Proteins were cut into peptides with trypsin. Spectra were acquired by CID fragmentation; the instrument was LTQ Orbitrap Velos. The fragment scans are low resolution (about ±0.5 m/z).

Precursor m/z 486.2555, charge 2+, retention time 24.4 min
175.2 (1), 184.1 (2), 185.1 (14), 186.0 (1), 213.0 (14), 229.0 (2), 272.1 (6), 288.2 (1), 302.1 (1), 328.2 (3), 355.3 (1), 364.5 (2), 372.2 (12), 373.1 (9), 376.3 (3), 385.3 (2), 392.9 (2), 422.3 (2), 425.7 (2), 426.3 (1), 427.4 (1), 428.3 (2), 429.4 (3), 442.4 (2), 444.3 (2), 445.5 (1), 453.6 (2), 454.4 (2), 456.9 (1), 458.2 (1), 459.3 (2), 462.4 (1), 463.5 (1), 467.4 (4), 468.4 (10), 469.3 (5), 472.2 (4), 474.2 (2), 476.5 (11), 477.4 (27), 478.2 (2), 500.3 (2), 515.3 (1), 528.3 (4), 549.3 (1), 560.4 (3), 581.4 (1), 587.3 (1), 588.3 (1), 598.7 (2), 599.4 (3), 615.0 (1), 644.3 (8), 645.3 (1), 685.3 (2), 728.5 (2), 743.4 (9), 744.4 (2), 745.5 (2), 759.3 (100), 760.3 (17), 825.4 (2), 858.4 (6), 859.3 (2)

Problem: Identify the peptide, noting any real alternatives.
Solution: IVDGDVPEK
Match probability: 99%

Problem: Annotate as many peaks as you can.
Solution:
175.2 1 none
184.1 2 none
185.1 14 a2
186.0 1 none
213.0 14 b2
229.0 2 none
272.1 6 none
288.2 1 none
302.1 1 none
328.2 3 b3
355.3 1 none
364.5 2 none
372.2 12 none
373.1 9 y3
376.3 3 none
385.3 2 b4
392.9 2 none
422.3 2 none
425.7 2 none
426.3 1 none
427.4 1 none
428.3 2 none
429.4 3 none
442.4 2 none
444.3 2 none
445.5 1 none
453.6 2 none
454.4 2 none
456.9 1 none
458.2 1 none
459.3 2 none
462.4 1 none
463.5 1 none
467.4 4 none
468.4 10 none
469.3 5 none
472.2 4 none
474.2 2 none
476.5 11 none
477.4 27 precursor-H2O^2+
478.2 2 none
500.3 2 none
515.3 1 none
528.3 4 none
549.3 1 none
560.4 3 none
581.4 1 none
587.3 1 none
588.3 1 none
598.7 2 none
599.4 3 b6
615.0 1 none
644.3 8 y6
645.3 1 y6 isotope
685.3 2 none
728.5 2 none
743.4 9 none
744.4 2 none
745.5 2 none
759.3 100 y7
760.3 17 y7 isotope
825.4 2 none
858.4 6 y8
859.3 2 y8 isotope

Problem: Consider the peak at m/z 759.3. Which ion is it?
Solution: At m/z 759.3: y7, corresponding to the last 7 residues (DGDVPEK), charge 1+.